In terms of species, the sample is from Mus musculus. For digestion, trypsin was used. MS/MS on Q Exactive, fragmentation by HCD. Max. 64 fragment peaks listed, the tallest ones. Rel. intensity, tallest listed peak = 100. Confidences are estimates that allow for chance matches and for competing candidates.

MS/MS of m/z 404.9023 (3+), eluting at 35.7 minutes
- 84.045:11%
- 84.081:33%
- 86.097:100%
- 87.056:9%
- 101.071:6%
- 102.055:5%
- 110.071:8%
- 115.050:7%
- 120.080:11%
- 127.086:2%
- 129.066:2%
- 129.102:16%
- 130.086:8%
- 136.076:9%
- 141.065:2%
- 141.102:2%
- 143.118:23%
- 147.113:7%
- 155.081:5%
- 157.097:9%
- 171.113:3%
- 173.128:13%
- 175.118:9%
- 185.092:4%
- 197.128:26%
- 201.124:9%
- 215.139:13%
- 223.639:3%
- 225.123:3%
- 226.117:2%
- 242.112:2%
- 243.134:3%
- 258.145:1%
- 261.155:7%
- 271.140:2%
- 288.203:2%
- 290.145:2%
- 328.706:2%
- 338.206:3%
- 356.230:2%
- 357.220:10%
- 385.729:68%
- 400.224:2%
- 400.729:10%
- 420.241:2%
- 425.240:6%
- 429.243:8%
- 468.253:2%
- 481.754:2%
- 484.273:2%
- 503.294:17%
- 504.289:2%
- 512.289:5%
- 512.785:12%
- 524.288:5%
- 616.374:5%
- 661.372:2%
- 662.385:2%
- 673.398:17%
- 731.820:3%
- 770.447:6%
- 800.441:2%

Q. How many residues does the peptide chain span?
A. It has 10 residues.

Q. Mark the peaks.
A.
ion	m/z
y1	147.113
y2	261.155
y3	503.294
y4	616.374
y5	673.398
y6	770.447
y6^2	385.729
y7^2	429.243
b2	243.134
y1-H2O	129.102
y1-NH3	130.086
y7-H2O^2	420.241
b2-H2O	225.123
b3-H2O	338.206
b4-H2O	425.240
a1	102.055
a2	215.139
int(PG-CO)	127.086
int(GI-CO)	143.118
int(PG)	155.081
int(SP-CO)	157.097
int(GI)	171.113
int(LS-CO)	173.128
int(SP)	185.092
int(LS)	201.124
int(SPG)	242.112
int(IK[+114.0429])	356.230
immonium E-H2O	84.045
immonium K-NH3	84.081
immonium L/I	86.097
immonium N	87.056

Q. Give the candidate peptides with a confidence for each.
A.
  ELLSPGIK[+114.0429]NK | 0.99

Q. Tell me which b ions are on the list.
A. b2.

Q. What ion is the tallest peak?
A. m/z 86.097 represents immonium L/I, namely the immonium ion of leucine or isoleucine.